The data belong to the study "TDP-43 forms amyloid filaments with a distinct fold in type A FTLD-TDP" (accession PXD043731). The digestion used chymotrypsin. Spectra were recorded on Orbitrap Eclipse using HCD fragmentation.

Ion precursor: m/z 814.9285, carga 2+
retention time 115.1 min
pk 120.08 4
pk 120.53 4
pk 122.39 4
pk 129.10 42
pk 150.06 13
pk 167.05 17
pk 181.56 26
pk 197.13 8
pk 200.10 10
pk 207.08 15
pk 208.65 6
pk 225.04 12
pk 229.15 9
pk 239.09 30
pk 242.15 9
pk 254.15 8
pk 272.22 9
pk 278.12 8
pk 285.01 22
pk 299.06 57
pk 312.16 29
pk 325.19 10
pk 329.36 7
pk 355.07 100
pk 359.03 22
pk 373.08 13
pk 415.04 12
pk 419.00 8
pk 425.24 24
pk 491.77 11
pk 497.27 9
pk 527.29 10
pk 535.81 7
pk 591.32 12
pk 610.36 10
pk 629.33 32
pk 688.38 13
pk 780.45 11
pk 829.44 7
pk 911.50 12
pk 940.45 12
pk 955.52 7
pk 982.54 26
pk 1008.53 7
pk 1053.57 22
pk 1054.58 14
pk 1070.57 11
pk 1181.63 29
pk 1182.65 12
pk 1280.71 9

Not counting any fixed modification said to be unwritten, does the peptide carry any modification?
No, nothing to report.

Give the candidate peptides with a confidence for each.
KLPNLVDMAAQVAAGM (confident)

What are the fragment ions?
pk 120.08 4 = none
pk 120.53 4 = none
pk 122.39 4 = none
pk 129.10 42 = none
pk 150.06 13 = y1
pk 167.05 17 = none
pk 181.56 26 = none
pk 197.13 8 = none
pk 200.10 10 = int AAG
pk 207.08 15 = y2
pk 208.65 6 = none
pk 225.04 12 = none
pk 229.15 9 = none
pk 239.09 30 = none
pk 242.15 9 = int VAA
pk 254.15 8 = none
pk 272.22 9 = none
pk 278.12 8 = y3
pk 285.01 22 = none
pk 299.06 57 = none
pk 312.16 29 = none
pk 325.19 10 = int LPN
pk 329.36 7 = none
pk 355.07 100 = none
pk 359.03 22 = none
pk 373.08 13 = none
pk 415.04 12 = none
pk 419.00 8 = none
pk 425.24 24 = none
pk 491.77 11 = b9++
pk 497.27 9 = none
pk 527.29 10 = b10++
pk 535.81 7 = none
pk 591.32 12 = b11++
pk 610.36 10 = none
pk 629.33 32 = none
pk 688.38 13 = none
pk 780.45 11 = b7
pk 829.44 7 = none
pk 911.50 12 = b8
pk 940.45 12 = none
pk 955.52 7 = none
pk 982.54 26 = b9
pk 1008.53 7 = none
pk 1053.57 22 = b10
pk 1054.58 14 = none
pk 1070.57 11 = none
pk 1181.63 29 = b11
pk 1182.65 12 = none
pk 1280.71 9 = b12

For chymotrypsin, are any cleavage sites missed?
n = 1; after L5.

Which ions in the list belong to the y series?
y1, y2 and y3.

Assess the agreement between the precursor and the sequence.
Computed m/z 814.9286, giving -0.1 ppm error.

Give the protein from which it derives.
Tyrosine-protein kinase Fyn (FYN, P06241), residues 363 to 378.